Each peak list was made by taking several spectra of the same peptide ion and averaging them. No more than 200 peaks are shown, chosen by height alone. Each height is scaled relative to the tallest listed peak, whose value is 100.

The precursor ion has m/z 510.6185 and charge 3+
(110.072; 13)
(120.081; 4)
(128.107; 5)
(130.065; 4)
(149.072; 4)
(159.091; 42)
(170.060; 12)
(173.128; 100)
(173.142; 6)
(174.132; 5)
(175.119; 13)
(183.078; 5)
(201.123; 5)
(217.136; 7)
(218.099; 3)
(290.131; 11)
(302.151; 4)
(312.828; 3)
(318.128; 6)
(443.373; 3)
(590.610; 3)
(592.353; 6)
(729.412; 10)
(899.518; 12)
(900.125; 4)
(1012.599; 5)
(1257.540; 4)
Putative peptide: SIWMIGLHAFAKR (confident)
Mods: none | Explained intensity: 79% | From protein: NADH-quinone oxidoreductase subunit I (nuoI, P0AFD6) | Protein positions: 16-28 | Order not fixed by the main ion series: S1-I2, W3-M4, G6-L7, A9-K12
Fragment annotation: imm(H) at 110.072; imm(F) at 120.081; imm(W) at 159.091; a2 at 173.128; a2 isotope at 174.132; y1 at 175.119; b2 at 201.123; internal WM-CO at 290.131; internal MIG at 302.151; internal WM at 318.128; y5 at 592.353; y6 at 729.412; y8 at 899.518; y9 at 1012.599

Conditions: The sample derives from Escherichia coli. How were the ions fragmented? By HCD.